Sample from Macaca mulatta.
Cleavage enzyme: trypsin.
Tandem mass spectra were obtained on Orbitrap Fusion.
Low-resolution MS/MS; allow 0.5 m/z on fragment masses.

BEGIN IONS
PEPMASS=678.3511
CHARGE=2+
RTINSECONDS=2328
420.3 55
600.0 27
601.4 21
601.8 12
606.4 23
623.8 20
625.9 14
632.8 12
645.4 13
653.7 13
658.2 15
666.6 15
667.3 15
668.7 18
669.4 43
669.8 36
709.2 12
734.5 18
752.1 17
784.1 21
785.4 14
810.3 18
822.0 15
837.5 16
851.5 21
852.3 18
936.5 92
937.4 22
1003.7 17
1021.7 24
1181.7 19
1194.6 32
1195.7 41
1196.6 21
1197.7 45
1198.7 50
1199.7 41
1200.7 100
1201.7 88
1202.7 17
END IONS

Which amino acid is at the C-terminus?
Arginine, written R.

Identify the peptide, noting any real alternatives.
[+304.2071]-DVSQSSIC[+57.0215]R
Posterior probability: 0.99

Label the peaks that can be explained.
837.5 y7
936.5 y8
420.3 b1
606.4 b3
734.5 b4
1021.7 b7
1181.7 b8
1003.7 b7-H2O
669.4 parent-H2O^2+
937.4 y8 isotope

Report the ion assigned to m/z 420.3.
For m/z 420.3, the assignment is b1: the first residue (D), charge 1+.

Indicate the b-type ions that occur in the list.
b1, b3, b4, b7 and b8.